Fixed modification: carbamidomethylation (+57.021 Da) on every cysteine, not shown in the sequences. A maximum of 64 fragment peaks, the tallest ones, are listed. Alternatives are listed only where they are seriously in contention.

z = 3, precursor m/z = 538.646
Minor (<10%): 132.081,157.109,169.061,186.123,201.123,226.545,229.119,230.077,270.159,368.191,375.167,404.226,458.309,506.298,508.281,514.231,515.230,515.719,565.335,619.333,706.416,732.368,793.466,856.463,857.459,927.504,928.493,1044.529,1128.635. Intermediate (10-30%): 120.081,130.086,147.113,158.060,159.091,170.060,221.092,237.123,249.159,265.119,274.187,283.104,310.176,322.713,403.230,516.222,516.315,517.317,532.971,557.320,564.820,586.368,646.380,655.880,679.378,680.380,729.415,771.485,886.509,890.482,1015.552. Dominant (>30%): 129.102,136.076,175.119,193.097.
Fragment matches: 175.119 = y1, 322.713 = y5^2+, 655.880 = y12^2+, 729.415 = y13^2+, 557.320 = b5, 157.109 = y1-18, 186.123 = y3-18^2+, 856.463 = y7-17, 927.504 = y8-17, 270.159 = b5-18^2+, 532.971 = precursor-17^3+, 120.081 = imm F
Interpretation: RFPGVLANDRVTLR
How sure: 90%
Elemental formula: C71H120N24O19; Source protein: ATPase component of uncharacterized ABC-type transporter (Ferpe_0005, H9U9H5); Protein's organism: Fervidobacterium pennivorans; Neutral mass: 1612.916 Da
Probably co-isolated: GYTYIEDGKQGILR/3 at m/z 538.28, with 221.092 = b2, 458.309 = y4, 586.368 = y5, 771.485 = y7, 886.509 = y8, 1015.552 = y9, 1128.635 = y10

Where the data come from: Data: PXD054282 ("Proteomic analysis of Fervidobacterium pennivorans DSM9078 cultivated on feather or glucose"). Biological source: Fervidobacterium pennivorans DSM 9078. Experimental condition: strain: DSM 9078; genome: CP003260. The digestion used trypsin. Instrument: Orbitrap Exploris 480.